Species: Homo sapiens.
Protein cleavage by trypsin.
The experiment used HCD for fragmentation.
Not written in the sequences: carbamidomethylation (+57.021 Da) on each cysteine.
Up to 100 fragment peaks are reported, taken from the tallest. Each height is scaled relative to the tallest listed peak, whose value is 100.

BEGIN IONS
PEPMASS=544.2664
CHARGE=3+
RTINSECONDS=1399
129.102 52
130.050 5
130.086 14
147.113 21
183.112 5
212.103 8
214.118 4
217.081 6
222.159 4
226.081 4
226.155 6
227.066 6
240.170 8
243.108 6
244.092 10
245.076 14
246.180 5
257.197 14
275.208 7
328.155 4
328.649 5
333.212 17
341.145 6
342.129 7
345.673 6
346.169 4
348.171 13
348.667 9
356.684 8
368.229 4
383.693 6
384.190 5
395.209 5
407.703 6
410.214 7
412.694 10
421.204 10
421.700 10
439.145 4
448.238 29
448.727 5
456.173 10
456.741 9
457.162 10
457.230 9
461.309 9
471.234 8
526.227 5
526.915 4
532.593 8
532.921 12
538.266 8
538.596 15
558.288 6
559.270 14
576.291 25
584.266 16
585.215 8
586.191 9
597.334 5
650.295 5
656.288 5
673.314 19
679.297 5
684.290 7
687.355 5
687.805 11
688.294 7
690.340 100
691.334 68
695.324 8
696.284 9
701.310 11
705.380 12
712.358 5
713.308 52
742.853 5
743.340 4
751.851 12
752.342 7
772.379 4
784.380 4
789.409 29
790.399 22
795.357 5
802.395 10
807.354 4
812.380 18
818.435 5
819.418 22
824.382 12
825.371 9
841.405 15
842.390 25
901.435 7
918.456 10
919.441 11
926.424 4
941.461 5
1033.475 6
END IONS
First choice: KKPN[Deamidated]EDEVNQDSVK (fairly high) / KKPNEDEVN[Deamidated]QDSVK (very low)
Positional isomers that this scan does not fully resolve.
Modifications: deamidation on N4
Monoisotopic mass: 1629.7846 Da
Precursor error: -4.4 ppm
Explained intensity: 54%
Measured neutral mass: 1629.777 Da
Order not fixed by the main ion series: P3-E5
Annotated peaks (top candidate): 129.102 (b2²⁺), 130.086 (y1-NH3), 147.113 (y1), 214.118 (VN internal), 217.081 (N[Deamidated]E-CO internal), 226.155 (KP internal), 227.066 (N[Deamidated]E-H2O internal), 240.170 (b2-NH3), 243.108 (NQ internal), 244.092 (QD internal), 245.076 (N[Deamidated]E internal), 246.180 (y2), 257.197 (b2), 333.212 (y3), 342.129 (PN[Deamidated]E internal), 345.673 (y6²⁺), 348.171 (b6-H2O²⁺), 348.667 (b6-NH3²⁺), 395.209 (y7²⁺), 412.694 (b7-H2O²⁺), 421.700 (b7²⁺), 448.238 (y4), 471.234 (b8²⁺), 538.266 (prec-H2O³⁺), 538.596 (prec-NH3³⁺), 558.288 (y5-H2O), 559.270 (y5-NH3), 576.291 (y5), 673.314 (y6-NH3), 679.297 (y12-NH3²⁺), 687.805 (y12²⁺), 690.340 (y6), 695.324 (b6-H2O), 742.853 (b13²⁺), 743.340 (y13-NH3²⁺), 751.851 (y13²⁺), 772.379 (y7-NH3), 789.409 (y7), 824.382 (b7-H2O), 825.371 (b7-NH3), 842.390 (b7), 901.435 (y8-NH3), 918.456 (y8), 941.461 (b8), 1033.475 (y9)